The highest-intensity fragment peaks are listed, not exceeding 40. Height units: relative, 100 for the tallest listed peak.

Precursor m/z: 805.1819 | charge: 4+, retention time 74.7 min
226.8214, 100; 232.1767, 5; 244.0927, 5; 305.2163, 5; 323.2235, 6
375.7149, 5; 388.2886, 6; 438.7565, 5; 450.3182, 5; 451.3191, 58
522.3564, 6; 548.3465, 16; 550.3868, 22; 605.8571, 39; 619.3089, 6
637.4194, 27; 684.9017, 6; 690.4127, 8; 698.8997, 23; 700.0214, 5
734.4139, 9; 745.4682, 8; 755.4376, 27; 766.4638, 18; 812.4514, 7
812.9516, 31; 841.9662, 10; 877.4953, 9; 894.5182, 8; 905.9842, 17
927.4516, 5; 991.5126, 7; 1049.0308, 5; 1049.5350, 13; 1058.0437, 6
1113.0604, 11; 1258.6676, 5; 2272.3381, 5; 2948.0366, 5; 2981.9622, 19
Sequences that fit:
1. (+304.21)-MK(+304.21)NIDWLDGEGNDQVQESVK(+304.21) | very high, 99%
Molecular formula: C121[13C]21H228N30[15N]6O45S; Mass error: +2.4 ppm; Explained intensity: 60%; Bonds covered: 14 of 19; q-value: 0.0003; Precursor neutral mass: 3216.698 Da
Marked peaks:
226.8214, 100 (?); 232.1767, 5 (?); 244.0927, 5 (internal-DQ); 305.2163, 5 (intact tag); 323.2235, 6 (?)
375.7149, 5 (?); 388.2886, 6 (?); 438.7565, 5 (y5-H2O^2); 450.3182, 5 (?); 451.3191, 58 (y1)
522.3564, 6 (?); 548.3465, 16 (b4^2); 550.3868, 22 (y2); 605.8571, 39 (b5^2); 619.3089, 6 (?)
637.4194, 27 (y3); 684.9017, 6 (?); 690.4127, 8 (?); 698.8997, 23 (b6^2); 700.0214, 5 (?)
734.4139, 9 (?); 745.4682, 8 (?); 755.4376, 27 (b7^2); 766.4638, 18 (y4); 812.4514, 7 (?)
812.9516, 31 (b8^2); 841.9662, 10 (?); 877.4953, 9 (y5-NH3); 894.5182, 8 (y5); 905.9842, 17 (b10^2)
927.4516, 5 (?); 991.5126, 7 (b12^2); 1049.0308, 5 (b13^2); 1049.5350, 13 (b13^2 isotope); 1058.0437, 6 (?)
1113.0604, 11 (b14^2); 1258.6676, 5 (?); 2272.3381, 5 (?); 2948.0366, 5 (?); 2981.9622, 19 (?)

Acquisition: Enzyme used for proteolysis: trypsin. The mass spectrometer was Orbitrap Fusion Lumos.